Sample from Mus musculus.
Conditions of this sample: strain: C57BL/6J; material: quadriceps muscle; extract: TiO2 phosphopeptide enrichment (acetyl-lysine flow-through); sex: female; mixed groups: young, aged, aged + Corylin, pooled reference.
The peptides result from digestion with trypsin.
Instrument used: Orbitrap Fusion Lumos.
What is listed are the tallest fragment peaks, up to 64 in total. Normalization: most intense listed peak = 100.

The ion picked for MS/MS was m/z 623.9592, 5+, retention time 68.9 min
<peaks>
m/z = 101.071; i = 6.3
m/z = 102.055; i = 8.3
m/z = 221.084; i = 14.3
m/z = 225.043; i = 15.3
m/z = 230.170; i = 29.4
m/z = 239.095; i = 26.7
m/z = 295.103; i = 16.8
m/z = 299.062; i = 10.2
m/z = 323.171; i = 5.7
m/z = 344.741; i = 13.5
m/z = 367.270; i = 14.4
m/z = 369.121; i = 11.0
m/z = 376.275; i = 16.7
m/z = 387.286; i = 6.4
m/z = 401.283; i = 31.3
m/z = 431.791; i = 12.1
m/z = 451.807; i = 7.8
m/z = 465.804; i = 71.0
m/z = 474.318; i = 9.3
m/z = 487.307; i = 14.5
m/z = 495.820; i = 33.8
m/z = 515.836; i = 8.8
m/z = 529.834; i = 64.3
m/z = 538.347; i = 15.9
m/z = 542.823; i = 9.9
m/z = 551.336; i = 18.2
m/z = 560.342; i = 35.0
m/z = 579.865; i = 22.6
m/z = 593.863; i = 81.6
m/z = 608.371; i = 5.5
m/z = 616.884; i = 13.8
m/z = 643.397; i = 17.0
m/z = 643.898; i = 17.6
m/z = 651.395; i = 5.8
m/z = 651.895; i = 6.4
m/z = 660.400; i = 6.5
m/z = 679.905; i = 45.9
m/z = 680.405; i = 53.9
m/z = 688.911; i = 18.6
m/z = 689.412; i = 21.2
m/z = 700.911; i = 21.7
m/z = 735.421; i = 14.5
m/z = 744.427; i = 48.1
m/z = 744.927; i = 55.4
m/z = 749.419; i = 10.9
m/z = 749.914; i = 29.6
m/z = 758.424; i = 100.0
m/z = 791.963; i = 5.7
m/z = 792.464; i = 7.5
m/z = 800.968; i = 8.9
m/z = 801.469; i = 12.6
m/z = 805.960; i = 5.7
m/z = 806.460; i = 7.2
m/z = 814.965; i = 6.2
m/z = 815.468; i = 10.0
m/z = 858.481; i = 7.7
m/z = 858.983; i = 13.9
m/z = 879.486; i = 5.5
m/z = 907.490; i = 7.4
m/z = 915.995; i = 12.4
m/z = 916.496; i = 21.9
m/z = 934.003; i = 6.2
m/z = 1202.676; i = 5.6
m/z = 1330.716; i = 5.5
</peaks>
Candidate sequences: {"[+229.1629]-TK[+229.1629]LEQQVDDLEGS[-18.0106]LEQEK[+229.1629]K[+229.1629]": "85%"}
Modifications: a TMT 6/10/11-plex tag on the N-terminus, a TMT 6/10/11-plex tag on K2, dehydration on S13, a TMT 6/10/11-plex tag on K18 and a TMT 6/10/11-plex tag on K19 | Formula: C125[13C]16H235N29[15N]4O44 | Precursor error: +0.4 ppm | Neutral mass: 3114.760 Da | Residues the ladder does not order: T1-K2
Fragment annotation: {"b9++": 758.424, "b6++": 593.863, "b4++": 465.804, "b5++": 529.834, "y9++ isotope": 744.927, "y8++ isotope": 680.405, "y9++": 744.427, "y8++": 679.905, "y5++": 560.342, "y4++": 495.820, "b3++": 401.283, "b9-NH3++": 749.914, "whole tag": 230.170, "y12++ isotope": 916.496, "b8++": 700.911, "y5-H2O++": 551.336, "b7++ isotope": 643.898, "b7++": 643.397, "y1": 376.275, "y9-H2O++": 735.421, "y4-NH3++": 487.307, "y2++": 367.270, "y11++ isotope": 858.983, "y6++": 616.884, "b2++": 344.741, "y10++ isotope": 801.469, "y12++": 915.995, "y3++": 431.791, "b9-H2O++": 749.419, "b10++ isotope": 815.468, "y10++": 800.968, "Imm-E": 102.055, "y11++": 858.481, "y10-H2O++ isotope": 792.464, "y12-NH3++": 907.490, "b10-NH3++": 806.460, "y7++ isotope": 651.895, "Imm-Q": 101.071, "b10++": 814.965, "b13-NH3++": 934.003, "y7++": 651.395, "b10-H2O++": 805.960, "y10-H2O++": 791.963, "b11++": 879.486, "y6-NH3++": 608.371}